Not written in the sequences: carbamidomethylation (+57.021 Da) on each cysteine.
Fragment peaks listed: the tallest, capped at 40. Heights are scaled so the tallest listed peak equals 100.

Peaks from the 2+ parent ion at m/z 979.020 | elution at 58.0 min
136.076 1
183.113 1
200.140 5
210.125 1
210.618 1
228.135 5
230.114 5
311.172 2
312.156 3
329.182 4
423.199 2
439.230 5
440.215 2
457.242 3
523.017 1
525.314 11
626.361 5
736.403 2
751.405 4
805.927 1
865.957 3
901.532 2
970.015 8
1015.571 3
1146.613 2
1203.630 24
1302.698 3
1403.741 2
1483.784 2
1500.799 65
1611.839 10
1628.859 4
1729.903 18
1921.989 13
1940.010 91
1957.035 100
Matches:
1) QVTQPTVGMNFKTPRGPV - 0.99
Formula: C86H141N25O25S
Calculated mass: 1956.0251 Da
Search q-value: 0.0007
Marked peaks:
m/z 525.314: y5
m/z 626.361: y6
m/z 901.532: y8
m/z 1015.571: y9
m/z 1146.613: y10
m/z 1203.630: y11
m/z 1302.698: y12
m/z 1403.741: y13
m/z 1500.799: y14
m/z 1628.859: y15
m/z 1729.903: y16
m/z 228.135: b2
m/z 329.182: b3
m/z 457.242: b4
m/z 1483.784: y14-17
m/z 1611.839: y15-17
m/z 805.927: y15-18^2
m/z 210.125: b2-18
m/z 311.172: b3-18
m/z 312.156: b3-17
m/z 439.230: b4-18
m/z 440.215: b4-17
m/z 736.403: b7-18
m/z 200.140: a2
m/z 970.015: precursor-18^2
m/z 1957.035: precursor
m/z 230.114: int. TQ

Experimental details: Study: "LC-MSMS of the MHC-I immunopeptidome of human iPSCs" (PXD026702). organism=Homo sapiens. Sample conditions: strain: Fibro-iPSC; material: cells; treatment: untreated; extract: MHC class I immunoprecipitation (W6/32). The peptides were measured without protease digestion. Acquisition was done on Q Exactive HF.